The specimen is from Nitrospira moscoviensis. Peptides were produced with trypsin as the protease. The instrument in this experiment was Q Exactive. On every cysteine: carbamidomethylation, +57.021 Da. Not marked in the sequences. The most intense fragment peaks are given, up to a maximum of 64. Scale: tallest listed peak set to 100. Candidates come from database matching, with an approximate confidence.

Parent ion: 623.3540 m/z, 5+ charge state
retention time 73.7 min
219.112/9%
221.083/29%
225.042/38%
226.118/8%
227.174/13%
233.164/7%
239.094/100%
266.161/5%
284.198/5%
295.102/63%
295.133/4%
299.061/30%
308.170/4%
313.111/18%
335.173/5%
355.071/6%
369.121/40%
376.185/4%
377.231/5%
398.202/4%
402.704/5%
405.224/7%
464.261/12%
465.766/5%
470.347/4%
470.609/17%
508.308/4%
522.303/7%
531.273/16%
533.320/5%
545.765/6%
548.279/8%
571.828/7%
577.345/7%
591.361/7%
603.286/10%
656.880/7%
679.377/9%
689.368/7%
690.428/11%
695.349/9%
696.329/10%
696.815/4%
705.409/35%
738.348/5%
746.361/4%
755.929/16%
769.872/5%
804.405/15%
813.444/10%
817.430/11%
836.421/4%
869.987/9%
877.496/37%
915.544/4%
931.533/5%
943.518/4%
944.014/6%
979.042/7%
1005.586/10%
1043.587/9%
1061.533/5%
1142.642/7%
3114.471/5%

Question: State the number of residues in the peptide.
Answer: Residues: 29.

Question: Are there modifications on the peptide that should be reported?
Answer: The answer is no.

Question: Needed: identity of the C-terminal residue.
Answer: That is arginine (R).

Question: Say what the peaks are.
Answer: 877.496 [y7], 705.409 [y12^2], 470.609 [y12^3], 755.929 [y13^2], 227.174 [b2], 690.428 [b7], 1005.586 [y8], 813.444 [y14^2], 679.377 [b14-17^2], 869.987 [y15^2], 1043.587 [b11], 226.118 [internal-PGA], 405.224 [internal-AHVP], 522.303 [b11^2], 979.042 [y17^2], 656.880 [y11^2], 1142.642 [y9], 591.361 [b6], 571.828 [y9^2], 944.014 [y16^2 iso1], 533.320 [internal-PGLHK], 284.198 [b3], 376.185 [internal-FLD], 915.544 [b10], 308.170 [internal-VAH], 943.518 [y16^2]

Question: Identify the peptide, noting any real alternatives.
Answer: ILGVAHVPGAQIAFLDTPGLHKPQHLLNR [99%]

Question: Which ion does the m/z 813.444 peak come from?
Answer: You are looking at y14^2 at m/z 813.444, which corresponds to the last 14 residues (DTPGLHKPQHLLNR), charge 2+.